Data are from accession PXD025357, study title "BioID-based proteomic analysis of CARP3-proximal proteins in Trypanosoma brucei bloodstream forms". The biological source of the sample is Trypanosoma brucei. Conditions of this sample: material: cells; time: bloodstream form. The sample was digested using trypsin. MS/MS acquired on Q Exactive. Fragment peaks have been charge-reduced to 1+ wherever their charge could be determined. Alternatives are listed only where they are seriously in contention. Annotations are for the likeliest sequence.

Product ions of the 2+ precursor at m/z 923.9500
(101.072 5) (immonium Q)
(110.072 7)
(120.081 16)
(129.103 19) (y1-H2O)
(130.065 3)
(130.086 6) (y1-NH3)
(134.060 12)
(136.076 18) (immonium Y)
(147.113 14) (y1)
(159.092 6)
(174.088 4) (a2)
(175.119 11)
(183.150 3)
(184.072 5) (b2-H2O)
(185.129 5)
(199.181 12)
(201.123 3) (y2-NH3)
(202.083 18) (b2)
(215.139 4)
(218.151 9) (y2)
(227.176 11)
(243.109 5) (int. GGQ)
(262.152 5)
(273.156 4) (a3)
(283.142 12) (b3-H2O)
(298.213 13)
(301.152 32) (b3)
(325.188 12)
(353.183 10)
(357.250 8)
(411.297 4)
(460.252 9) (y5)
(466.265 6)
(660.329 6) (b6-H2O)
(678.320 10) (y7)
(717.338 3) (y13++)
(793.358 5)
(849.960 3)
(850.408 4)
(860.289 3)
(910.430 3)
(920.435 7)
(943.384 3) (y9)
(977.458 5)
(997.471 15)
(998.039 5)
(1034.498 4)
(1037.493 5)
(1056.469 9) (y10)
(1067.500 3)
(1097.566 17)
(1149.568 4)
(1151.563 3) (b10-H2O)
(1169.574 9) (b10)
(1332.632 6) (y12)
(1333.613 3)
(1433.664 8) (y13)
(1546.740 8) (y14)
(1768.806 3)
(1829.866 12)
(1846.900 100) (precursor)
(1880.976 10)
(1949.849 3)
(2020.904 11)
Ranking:
- NSVLTYLLQDSMGGQAK and a sodium ion in place of a proton (+21.982 Da), position not fixed by the fragments | 90%
Protein: Kinesin-like protein (Tb10.61.1750, Q388B7) | Position in protein: 765-781 | Organism: Trypanosoma brucei